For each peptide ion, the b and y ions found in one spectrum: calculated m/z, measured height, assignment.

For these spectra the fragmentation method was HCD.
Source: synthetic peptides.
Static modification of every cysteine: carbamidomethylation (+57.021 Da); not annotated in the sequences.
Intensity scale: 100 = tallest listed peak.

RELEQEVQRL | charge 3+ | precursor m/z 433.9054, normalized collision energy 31
{132.102, 12} [y1] {286.151, 40} [b2]
{288.203, 22} [y2] {399.235, 95} [b3]
{416.262, 100} [y3] {515.330, 91} [y4]
{528.278, 78} [b4] {644.373, 47} [y5]
{656.336, 32} [b5] {772.431, 8} [y6]
{785.379, 25} [b6]

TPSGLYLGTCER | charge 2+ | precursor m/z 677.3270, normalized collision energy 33
{175.119, 25} [y1] {199.108, 30} [b2]
{286.140, 29} [b3] {304.162, 3} [y2]
{343.161, 19} [b4] {456.245, 15} [b5]
{464.192, 7} [y3] {565.240, 12} [y4]
{619.309, 5} [b6] {622.261, 84} [y5]
{626.803, 24} [y11++] {732.393, 2} [b7]
{735.345, 66} [y6] {898.409, 100} [y7]
{1011.493, 18} [y8] {1068.514, 41} [y9]
{1155.546, 64} [y10] {1252.599, 4} [y11]

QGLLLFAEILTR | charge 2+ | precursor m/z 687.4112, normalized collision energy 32
{175.119, 12} [y1] {186.087, 17} [b2]
{276.167, 3} [y2] {299.171, 57} [b3]
{389.251, 5} [y3] {412.255, 6} [b4]
{502.335, 16} [y4] {623.382, 12} [y11++]
{631.377, 16} [y5] {702.414, 46} [y6]
{849.483, 100} [y7] {962.567, 76} [y8]
{1075.651, 51} [y9] {1188.735, 13} [y10]

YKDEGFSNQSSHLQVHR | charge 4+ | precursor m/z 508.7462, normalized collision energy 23
{175.119, 4} [y1] {292.166, 7} [b2]
{312.178, 3} [y2] {326.698, 4} [y5++]
{364.528, 6} [y9+++] {370.666, 14} [b6++]
{395.228, 5} [y6++] {402.543, 23} [y10+++]
{407.193, 2} [b3] {411.246, 4} [y3]
{414.182, 17} [b7++] {431.553, 42} [y11+++]
{438.744, 19} [y7++] {471.204, 15} [b8++]
{480.576, 5} [y12+++] {482.260, 100} [y8++]
{499.583, 3} [y13+++] {535.233, 16} [b9++]
{536.235, 10} [b4] {539.305, 2} [y4]
{546.289, 52} [y9++] {578.749, 3} [b10++]
{580.940, 5} [y15+++] {593.257, 13} [b5]
{603.310, 82} [y10++] {623.638, 9} [y16+++]
{646.826, 64} [y11++] {690.794, 3} [b12++]
{720.361, 3} [y12++] {740.325, 30} [b6]
{748.871, 4} [y13++] {827.357, 10} [b7]
{941.400, 2} [b8]